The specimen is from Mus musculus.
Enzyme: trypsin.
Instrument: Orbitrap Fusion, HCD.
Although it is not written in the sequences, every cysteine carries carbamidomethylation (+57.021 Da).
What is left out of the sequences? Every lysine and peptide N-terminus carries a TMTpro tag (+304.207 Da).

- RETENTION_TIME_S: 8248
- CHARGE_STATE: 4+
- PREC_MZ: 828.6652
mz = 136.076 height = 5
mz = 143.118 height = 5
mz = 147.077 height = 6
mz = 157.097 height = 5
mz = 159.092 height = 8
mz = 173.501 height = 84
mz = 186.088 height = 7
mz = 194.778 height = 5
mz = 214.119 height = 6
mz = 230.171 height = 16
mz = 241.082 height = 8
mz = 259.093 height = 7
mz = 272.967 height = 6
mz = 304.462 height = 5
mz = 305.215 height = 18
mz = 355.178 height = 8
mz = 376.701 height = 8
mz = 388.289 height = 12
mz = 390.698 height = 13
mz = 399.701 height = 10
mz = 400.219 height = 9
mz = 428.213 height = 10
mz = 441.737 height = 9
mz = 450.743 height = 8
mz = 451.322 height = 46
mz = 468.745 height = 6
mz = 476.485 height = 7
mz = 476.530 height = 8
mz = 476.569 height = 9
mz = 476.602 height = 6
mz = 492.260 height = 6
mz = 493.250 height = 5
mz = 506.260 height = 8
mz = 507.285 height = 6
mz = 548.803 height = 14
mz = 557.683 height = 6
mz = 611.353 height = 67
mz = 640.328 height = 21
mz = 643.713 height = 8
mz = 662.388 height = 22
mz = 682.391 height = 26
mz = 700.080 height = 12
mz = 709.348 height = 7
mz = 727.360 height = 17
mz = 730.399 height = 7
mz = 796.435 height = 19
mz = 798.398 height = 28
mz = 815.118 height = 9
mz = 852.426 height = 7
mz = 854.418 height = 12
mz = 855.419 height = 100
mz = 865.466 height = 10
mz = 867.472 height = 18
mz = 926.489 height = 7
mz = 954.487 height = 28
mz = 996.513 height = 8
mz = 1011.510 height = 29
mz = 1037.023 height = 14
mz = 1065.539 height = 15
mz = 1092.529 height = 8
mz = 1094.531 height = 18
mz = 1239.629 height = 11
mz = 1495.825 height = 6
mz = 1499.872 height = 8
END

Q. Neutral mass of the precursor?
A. 3310.632 Da, i.e. (m/z − 1.00728) × 4.

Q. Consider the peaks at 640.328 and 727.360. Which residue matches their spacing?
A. The spacing comes out at 87.032. That corresponds to serine (S), residue mass 87.032.

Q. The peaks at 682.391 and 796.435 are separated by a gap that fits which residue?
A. Gap: 114.044 | Match: asparagine (N) | Residue mass: 114.043

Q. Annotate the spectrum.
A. y1 +K at 451.322, y2 +C at 611.353, y3 +A at 682.391, y4 +N at 796.435, y5 +A at 867.472, y6 +E at 996.513, y9²⁺ +KDW at 865.466, y13²⁺ at 1037.023, y14²⁺ +D at 1094.531, b3 +GYD at 640.328, b4 +S at 727.360, b5 +A at 798.398, b6 +G at 855.419, b7 +V at 954.487, b8 +G at 1011.510, b10 +LD at 1239.629, b16²⁺ at 1065.539, b2-H2O at 507.285, b4-H2O at 709.348, a7 at 926.489, internal-GV at 157.097, internal-AN at 186.088, internal-GVG at 214.119, Imm-Y at 136.076, Imm-W at 159.092, tag ion at 305.215

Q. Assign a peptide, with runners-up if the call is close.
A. GYDSAGVGLDGGNDKDWEANACK (99%)